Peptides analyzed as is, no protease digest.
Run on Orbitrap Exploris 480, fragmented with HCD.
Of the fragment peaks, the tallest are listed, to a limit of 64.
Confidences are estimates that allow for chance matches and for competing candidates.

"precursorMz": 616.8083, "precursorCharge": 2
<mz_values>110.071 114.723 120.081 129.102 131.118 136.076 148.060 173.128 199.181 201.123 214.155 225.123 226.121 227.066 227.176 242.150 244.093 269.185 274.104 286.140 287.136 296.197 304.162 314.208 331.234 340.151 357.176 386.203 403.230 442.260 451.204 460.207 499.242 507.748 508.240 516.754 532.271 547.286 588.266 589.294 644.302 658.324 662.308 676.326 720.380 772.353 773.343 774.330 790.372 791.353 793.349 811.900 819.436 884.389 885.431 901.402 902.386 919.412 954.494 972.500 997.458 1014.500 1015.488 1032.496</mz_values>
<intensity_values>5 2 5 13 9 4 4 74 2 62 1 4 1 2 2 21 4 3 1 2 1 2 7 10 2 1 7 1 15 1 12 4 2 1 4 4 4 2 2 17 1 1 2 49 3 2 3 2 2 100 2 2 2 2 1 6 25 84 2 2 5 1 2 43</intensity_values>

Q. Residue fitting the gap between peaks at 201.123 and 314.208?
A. The match is leucine or isoleucine (L/I): gap 113.085, residue mass 113.084.

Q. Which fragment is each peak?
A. 148.060 y1; 304.162 y2; 403.230 y3; 532.271 y4; 589.294 y5; 676.326 y6; 791.353 y7; 919.412 y8; 460.207 y8(2+); 1032.496 y9; 516.754 y9(2+); 201.123 b2; 314.208 b3; 287.136 y2-17; 386.203 y3-17; 773.343 y7-18; 774.330 y7-17; 901.402 y8-18; 902.386 y8-17; 451.204 y8-18(2+); 507.748 y9-18(2+); 508.240 y9-17(2+); 296.197 b3-18; 173.128 a2; 199.181 LL-28 internal; 214.155 LQ-28 internal; 227.176 LL internal; 242.150 LQ internal; 244.093 QD internal; 274.104 SGE internal; 286.140 GEV internal; 357.176 LQD internal

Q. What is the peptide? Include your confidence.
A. SLLQDSGEVRE - near certain

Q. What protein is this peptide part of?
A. Eukaryotic translation initiation factor 5A-1 (EIF5A, P63241, Homo sapiens), residues 100 to 110.